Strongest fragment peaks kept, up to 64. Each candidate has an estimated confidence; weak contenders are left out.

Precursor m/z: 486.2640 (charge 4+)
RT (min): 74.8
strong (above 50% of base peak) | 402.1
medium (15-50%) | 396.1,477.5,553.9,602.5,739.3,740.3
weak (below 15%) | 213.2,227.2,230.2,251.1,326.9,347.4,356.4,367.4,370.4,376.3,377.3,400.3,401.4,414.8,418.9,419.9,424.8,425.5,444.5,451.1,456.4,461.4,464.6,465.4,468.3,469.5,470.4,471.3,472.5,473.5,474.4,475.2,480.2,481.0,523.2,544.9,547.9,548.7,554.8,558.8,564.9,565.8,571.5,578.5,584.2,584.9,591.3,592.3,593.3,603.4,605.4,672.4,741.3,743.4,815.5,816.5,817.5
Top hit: LHPEDFPEEDK[TMT6plex]K[TMT6plex] - confident
Modified residues: a TMT 6/10/11-plex tag on K11 and a TMT 6/10/11-plex tag on K12
Calculated mass: 1941.0249 Da
Precursor error: +1.0 ppm
Intensity explained: 75%
Bond coverage: 8 of 11
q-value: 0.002
Protein: NADH dehydrogenase [ubiquinone] 1 subunit C2 (NDUFC2, O95298)
Position in protein: 95-106
Species: Homo sapiens
Precursor neutral mass: 1941.027 Da
Labelled peaks: 376.3 [y1] | 367.4 [y2++] | 424.8 [y3++] | 553.9 [y5++] | 602.5 [y6++] | 402.1 [y6+++] | 564.9 [y10+++] | 251.1 [b2] | 477.5 [b4] | 592.3 [b5] | 739.3 [b6] | 370.4 [b6++] | 418.9 [b7++] | 547.9 [b9++] | 605.4 [b10++] | 523.2 [b11+++] | 396.1 [y6-H2O+++] | 377.3 [y1 M+1] | 740.3 [b6 M+1]

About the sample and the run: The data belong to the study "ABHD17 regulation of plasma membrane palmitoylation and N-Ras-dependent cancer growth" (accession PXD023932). Sample species: Homo sapiens. Recorded for this sample: strain: OCI-AML3; material: cells. Protein cleavage by trypsin. The experiment used CID for fragmentation. MS2 resolution: low (0.5 m/z tolerance).